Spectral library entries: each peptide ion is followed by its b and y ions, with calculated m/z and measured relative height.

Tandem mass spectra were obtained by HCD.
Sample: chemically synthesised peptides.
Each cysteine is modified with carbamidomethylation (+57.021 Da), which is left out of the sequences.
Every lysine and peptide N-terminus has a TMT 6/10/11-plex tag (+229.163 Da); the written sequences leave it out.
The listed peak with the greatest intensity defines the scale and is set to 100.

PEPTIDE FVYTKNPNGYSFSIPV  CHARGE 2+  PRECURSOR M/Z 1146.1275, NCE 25
215.139; I=9 y(2)+
377.239; I=1 b(1)+
476.307; I=1 b(2)+
740.418; I=1 b(4)+
821.953; I=5 b(10)++
865.469; I=4 b(11)++
939.004; I=8 b(12)++
982.520; I=36 b(13)++
1039.062; I=100 b(14)++
1087.588; I=1 b(15)++
1097.676; I=1 b(5)+
1211.719; I=2 b(6)+

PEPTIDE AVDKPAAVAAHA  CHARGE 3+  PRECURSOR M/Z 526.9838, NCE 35
227.114; I=40 y(2)+
298.151; I=7 y(3)+
301.207; I=3 b(1)+
369.188; I=3 y(4)+
400.276; I=2 b(2)+
436.784; I=10 b(4)++
515.303; I=13 b(3)+
520.829; I=12 b(6)++
532.824; I=3 y(9)++
556.347; I=49 b(7)++
605.882; I=59 b(8)++
641.400; I=100 b(9)++
676.919; I=74 b(10)++

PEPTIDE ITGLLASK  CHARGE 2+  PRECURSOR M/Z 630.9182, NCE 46
343.254; I=71 b(1)+
376.276; I=50 y(1)+
444.302; I=39 b(2)+
463.308; I=56 y(2)+
501.323; I=100 b(3)+
534.345; I=55 y(3)+
614.407; I=85 b(4)+
647.429; I=28 y(4)+
727.492; I=43 b(5)+
760.513; I=7 y(5)+
798.529; I=18 b(6)+
817.534; I=16 y(6)+
885.561; I=4 b(7)+
918.582; I=20 y(7)+

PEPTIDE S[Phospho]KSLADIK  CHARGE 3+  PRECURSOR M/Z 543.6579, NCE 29
376.276; I=27 y(1)+
377.717; I=19 b(2)++
397.169; I=16 b(1)+
421.233; I=15 b(3)++
477.775; I=50 b(4)++
489.360; I=81 y(2)+
513.293; I=38 b(5)++
570.807; I=100 b(6)++
604.387; I=29 y(3)+
616.903; I=36 y(7)++
627.349; I=12 b(7)++
675.424; I=49 y(4)+
788.508; I=10 y(5)+
875.540; I=8 y(6)+

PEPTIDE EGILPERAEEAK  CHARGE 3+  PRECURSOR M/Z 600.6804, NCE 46
359.213; I=28 b(1)+
376.276; I=31 y(1)+
416.234; I=68 b(2)+
447.313; I=35 y(2)+
466.772; I=8 y(6)++
512.803; I=5 b(7)++
529.318; I=100 b(3)+
576.355; I=19 y(3)+
579.819; I=4 y(8)++
612.843; I=2 b(9)++
636.361; I=2 y(9)++
642.402; I=70 b(4)+
677.364; I=4 b(10)++
705.398; I=15 y(4)+
721.414; I=10 y(11)++
776.435; I=19 y(5)+
868.498; I=8 b(6)+
1158.632; I=4 y(8)+

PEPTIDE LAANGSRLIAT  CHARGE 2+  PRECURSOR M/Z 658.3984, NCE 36
120.066; I=8 y(1)+
191.103; I=13 y(2)+
343.254; I=86 b(1)+
414.291; I=56 b(2)+
450.267; I=100 b(7)++
485.328; I=35 b(3)+
506.809; I=28 b(8)++
563.351; I=77 b(9)++
573.372; I=4 y(5)+
598.869; I=69 b(10)++
599.371; I=71 b(4)+
656.393; I=19 b(5)+
660.404; I=3 y(6)+
717.425; I=13 y(7)+
743.425; I=17 b(6)+
831.468; I=21 y(8)+
902.505; I=35 y(9)+
973.543; I=82 y(10)+
1012.610; I=3 b(8)+

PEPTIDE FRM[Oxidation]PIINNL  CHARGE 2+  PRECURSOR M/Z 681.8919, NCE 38
132.102; I=30 y(1)+
246.145; I=100 y(2)+
360.188; I=63 y(3)+
377.239; I=33 b(1)+
445.760; I=67 b(5)++
473.272; I=19 y(4)+
502.302; I=44 b(6)++
533.340; I=74 b(2)+
559.323; I=59 b(7)++
680.375; I=11 b(3)+
683.409; I=22 y(6)+
890.512; I=15 b(5)+
986.545; I=15 y(8)+
1003.596; I=11 b(6)+

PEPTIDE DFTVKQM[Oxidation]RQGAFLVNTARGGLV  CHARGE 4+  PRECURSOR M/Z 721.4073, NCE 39
118.086; I=12 y(1)+
231.170; I=12 y(2)+
345.197; I=51 b(1)+
492.266; I=15 b(2)+
494.283; I=5 b(8)+++
501.314; I=7 y(5)+
525.323; I=44 b(5)++
572.352; I=22 y(6)+
579.655; I=5 b(11)+++
589.353; I=32 b(6)++
593.313; I=20 b(3)+
628.678; I=12 b(12)+++
662.870; I=5 b(7)++
666.373; I=12 b(13)+++
673.399; I=29 y(7)+
692.382; I=15 b(4)+
699.396; I=10 b(14)+++
701.894; I=7 y(14)++
737.410; I=12 b(15)+++
771.093; I=2 b(16)+++
779.944; I=17 y(15)++
787.442; I=100 y(8)+
833.461; I=7 b(10)++
886.510; I=56 y(9)+
942.514; I=5 b(12)++
999.595; I=20 y(10)+
1146.663; I=10 y(11)+
1217.700; I=5 y(12)+
1274.722; I=12 y(13)+
1402.780; I=5 y(14)+

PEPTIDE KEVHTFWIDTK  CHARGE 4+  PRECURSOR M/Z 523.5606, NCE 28
239.165; I=2 y(2)++
296.679; I=2 y(3)++
318.204; I=3 b(4)+++
351.887; I=13 b(5)+++
353.221; I=3 y(4)++
358.739; I=2 b(2)++
376.276; I=16 y(1)+
400.910; I=19 b(6)+++
408.273; I=2 b(3)++
446.260; I=7 y(5)++
462.936; I=51 b(7)+++
476.803; I=15 b(4)++
477.323; I=39 y(2)+
500.631; I=21 b(8)+++
527.326; I=25 b(5)++
538.973; I=32 b(9)+++
572.656; I=4 b(10)+++
592.350; I=100 y(3)+
600.861; I=81 b(6)++
693.900; I=39 b(7)++
705.434; I=26 y(4)+
750.442; I=3 b(8)++
807.956; I=2 b(9)++
891.514; I=10 y(5)+